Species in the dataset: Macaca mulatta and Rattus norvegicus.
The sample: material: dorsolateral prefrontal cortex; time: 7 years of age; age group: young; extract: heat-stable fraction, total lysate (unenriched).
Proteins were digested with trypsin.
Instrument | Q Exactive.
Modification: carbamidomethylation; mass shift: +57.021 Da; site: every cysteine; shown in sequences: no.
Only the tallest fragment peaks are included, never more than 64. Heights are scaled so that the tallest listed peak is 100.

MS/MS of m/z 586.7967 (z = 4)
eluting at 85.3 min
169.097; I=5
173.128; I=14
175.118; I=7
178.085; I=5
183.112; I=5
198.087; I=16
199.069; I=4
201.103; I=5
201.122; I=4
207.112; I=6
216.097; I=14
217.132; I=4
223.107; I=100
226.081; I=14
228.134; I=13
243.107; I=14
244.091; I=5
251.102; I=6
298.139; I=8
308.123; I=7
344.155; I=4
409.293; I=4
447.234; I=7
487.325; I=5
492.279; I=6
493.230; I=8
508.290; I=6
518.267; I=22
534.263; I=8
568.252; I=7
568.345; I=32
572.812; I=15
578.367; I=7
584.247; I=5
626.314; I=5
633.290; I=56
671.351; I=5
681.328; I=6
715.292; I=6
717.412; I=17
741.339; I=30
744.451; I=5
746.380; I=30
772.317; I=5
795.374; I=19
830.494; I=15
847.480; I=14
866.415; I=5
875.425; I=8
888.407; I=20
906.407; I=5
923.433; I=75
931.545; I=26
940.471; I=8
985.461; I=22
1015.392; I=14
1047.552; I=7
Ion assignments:
* 198.087 = b2-H2O
* 199.069 = b2-NH3
* 216.097 = b2
* 298.139 = PAE internal
* 493.230 = y8^2
* 626.314 = y5
* 633.290 = y11-NH3^2
* 671.351 = b13-H2O^2
* 741.339 = y6
* 888.407 = y7
* 985.461 = y8
Proposed peptide: QSPPKKPAPMPAEPFDNTTYK
Conf.: 90%
Elemental formula: C106H162N26O32S | Calculated mass: 2343.1569 Da | Cleavages seen: 5 of 20 | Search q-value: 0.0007 | Source protein: NADH dehydrogenase [ubiquinone] flavoprotein 3, mitochondrial (NDUFV3, A0A5K1VE24) | Protein positions: 52-72 | Observed mass: 2343.158 Da | Residues whose order the peaks leave open: Q1-S2, P3-E13, N17-K21
Another precursor seems to contribute: SYGANFSWNK (2+), giving b2 251.102, b3 308.123, y3 447.234, y4 534.263, y6 795.374, y7 866.415, y8 923.433